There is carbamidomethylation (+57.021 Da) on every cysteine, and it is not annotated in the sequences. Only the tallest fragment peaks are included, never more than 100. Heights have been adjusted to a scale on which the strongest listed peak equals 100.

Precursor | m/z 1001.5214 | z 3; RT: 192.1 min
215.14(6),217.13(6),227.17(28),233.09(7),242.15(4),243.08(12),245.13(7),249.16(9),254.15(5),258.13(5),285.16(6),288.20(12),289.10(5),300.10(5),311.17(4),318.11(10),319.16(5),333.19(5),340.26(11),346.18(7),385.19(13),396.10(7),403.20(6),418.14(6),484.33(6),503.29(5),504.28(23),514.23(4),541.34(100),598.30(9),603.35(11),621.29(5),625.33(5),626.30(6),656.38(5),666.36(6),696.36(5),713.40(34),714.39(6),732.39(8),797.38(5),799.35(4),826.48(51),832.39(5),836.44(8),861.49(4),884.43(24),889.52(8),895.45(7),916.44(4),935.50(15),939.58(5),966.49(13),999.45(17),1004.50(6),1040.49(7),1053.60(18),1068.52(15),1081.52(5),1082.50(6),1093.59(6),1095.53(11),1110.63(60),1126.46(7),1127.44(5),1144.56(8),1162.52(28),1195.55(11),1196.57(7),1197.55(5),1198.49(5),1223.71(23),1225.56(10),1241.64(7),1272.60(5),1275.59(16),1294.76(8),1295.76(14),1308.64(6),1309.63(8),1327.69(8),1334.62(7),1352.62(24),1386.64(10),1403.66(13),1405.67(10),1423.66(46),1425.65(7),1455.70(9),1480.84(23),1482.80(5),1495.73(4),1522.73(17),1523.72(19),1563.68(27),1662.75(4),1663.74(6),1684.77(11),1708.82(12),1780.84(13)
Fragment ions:
| m/z | ion |
|---|---|
| 288.20 | y2 +LR |
| 484.33 | y4 +PV |
| 541.34 | y5 +G |
| 656.38 | y6 +D |
| 713.40 | y7 +G |
| 826.48 | y8 +I |
| 1053.60 | y10 +NI |
| 1110.63 | y11 +G |
| 1223.71 | y12 +L |
| 1294.76 | y13 +A |
| 1480.84 | y14 +W |
| 227.17 | b2 +LL |
| 625.33 | b6 |
| 935.50 | b9 +PNV |
| 1095.53 | b10 +C |
| 1352.62 | b12 +EQ |
| 1423.66 | b13 +A |
| 1522.73 | b14 +V |
| 1708.82 | b15 +W |
| 1308.64 | b25(2+) |
| 696.36 | y7-17 |
| 1093.59 | y11-17 |
| 603.35 | y12-18(2+) |
| 1334.62 | b12-18 |
| 1405.67 | b13-18 |
| 966.49 | b18-18(2+) |
| 242.15 | int. ALG |
| 254.15 | int. GPV |
| 258.13 | int. WA |
| 285.16 | int. LGN |
| 311.17 | int. PNV |
Assignment: LLSSSHPNVCEQAVWALGNIIGDGPVLR
Certainty: 99%
Theoretical neutral mass: 3001.5444 Da
Share of listed intensity explained: 49%
Protein match: Importin subunit alpha (G4LY37)
Residues: 168-195
Order taken from the database: S3-H6, P7-V9, E11-Q12, N19-I20, L27-R28
Probable second peptide in the scan: LLLVCQLYDSMYGLGTR, 2+, precursor 1001.51. Ions: y3 333.19, b3 340.26, y5 503.29, y6 666.36, y8 884.43, y9 999.45, y10 1162.52, y12 1403.66

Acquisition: Sample source (organism): Schistosoma mansoni. Sample details: material: male head; time: adult, 45 days after mouse infection; sex: male. Cleaved with trypsin.